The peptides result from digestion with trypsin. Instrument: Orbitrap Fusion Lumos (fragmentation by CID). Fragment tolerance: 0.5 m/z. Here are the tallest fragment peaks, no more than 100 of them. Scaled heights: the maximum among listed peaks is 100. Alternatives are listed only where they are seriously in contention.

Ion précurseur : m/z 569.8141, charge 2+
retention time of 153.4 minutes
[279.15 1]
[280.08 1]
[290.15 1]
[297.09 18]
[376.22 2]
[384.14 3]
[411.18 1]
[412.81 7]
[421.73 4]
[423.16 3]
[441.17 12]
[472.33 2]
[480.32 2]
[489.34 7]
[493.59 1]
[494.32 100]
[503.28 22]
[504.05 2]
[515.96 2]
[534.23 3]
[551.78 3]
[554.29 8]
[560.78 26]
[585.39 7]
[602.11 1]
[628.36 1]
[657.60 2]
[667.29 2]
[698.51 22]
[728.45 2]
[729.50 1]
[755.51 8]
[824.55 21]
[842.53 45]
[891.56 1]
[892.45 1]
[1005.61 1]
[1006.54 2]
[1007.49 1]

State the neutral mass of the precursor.
1137.614 Da, from (m/z − 1.00728) × 2.

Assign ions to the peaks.
ion	m/z
y2 +YD	297.09
y3 +S	384.14
y4 +G	441.17
y5 +L	554.29
y6 +L	667.29
b2 +[TMT6plex]-IE	472.33
b3 +L	585.39
b4 +L	698.51
b5 +G	755.51
b6 +S	842.53
b7 +Y	1005.61
y4-18	423.16
b6-18	824.55
p-18^2	560.78

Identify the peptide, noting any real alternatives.
[TMT6plex]-IELLGSYD 99%

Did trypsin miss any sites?
No, none.